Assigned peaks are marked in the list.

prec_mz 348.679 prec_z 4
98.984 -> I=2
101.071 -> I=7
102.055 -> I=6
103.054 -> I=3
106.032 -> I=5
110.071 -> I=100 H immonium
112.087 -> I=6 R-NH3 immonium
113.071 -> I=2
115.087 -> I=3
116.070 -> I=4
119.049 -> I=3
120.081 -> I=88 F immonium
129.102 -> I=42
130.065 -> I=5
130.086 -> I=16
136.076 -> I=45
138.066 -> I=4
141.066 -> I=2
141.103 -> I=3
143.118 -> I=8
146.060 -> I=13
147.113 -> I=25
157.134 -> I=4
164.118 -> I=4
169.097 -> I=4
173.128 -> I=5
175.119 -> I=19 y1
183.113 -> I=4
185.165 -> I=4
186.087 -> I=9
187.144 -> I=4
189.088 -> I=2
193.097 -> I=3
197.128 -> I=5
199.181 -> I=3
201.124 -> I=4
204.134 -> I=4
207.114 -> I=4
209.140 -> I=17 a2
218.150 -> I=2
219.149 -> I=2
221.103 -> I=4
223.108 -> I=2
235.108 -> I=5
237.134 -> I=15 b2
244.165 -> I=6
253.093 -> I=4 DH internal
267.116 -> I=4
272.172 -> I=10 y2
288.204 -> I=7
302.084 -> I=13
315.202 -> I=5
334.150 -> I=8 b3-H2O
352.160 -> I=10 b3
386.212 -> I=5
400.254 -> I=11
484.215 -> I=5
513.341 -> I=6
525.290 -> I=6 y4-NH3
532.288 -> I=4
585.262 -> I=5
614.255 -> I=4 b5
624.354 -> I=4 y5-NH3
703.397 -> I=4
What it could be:
1) HVDFDHVNRPR	70%
Observed mass: 1390.687 Da

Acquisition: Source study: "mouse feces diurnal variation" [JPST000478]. The sample was taken from Mus musculus. Sample details: material: feces. The enzyme used for digestion was trypsin. MS/MS acquired on Q Exactive.